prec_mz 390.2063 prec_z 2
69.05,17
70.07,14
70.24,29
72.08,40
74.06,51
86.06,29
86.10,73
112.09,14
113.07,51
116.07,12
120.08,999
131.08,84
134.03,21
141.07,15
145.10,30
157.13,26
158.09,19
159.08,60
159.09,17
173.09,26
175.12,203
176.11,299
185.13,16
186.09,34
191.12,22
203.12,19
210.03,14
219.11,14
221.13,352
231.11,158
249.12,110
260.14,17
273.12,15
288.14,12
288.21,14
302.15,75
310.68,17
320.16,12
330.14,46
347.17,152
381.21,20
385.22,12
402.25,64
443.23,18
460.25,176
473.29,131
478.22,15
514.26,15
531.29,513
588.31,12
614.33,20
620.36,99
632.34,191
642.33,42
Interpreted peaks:
y1+ 175.12
y3+ 347.17
y4+ 460.25
y5+ 531.29
y6+ 632.34
b2+ 249.12
b3+ 320.16
y1-NH3+ 158.09
y2-NH3+ 273.12
y3-NH3+ 330.14
y4-NH3+ 443.23
y5-NH3+ 514.26
y6-H2O+ 614.33
b2-H2O+ 231.11
b3-H2O+ 302.15
a2+ 221.13
p-H2O++ 381.21
int(TA-CO) 145.10
int(AL-CO) 157.13
int(TA) 173.09
int(AL) 185.13
imm T 74.06
imm L/I 86.10
imm R-NH3 112.09
imm F 120.08
Top candidate: FTALGDR (prob. 99%)
Mods: none
Chemical formula: C34H54N10O11
Mass error: +0.9 ppm
Share of listed intensity explained: 73%
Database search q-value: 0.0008
Residues the ladder does not order: G5-D6

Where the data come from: Protein digestion was performed with trypsin. The spectra were recorded on Q Exactive.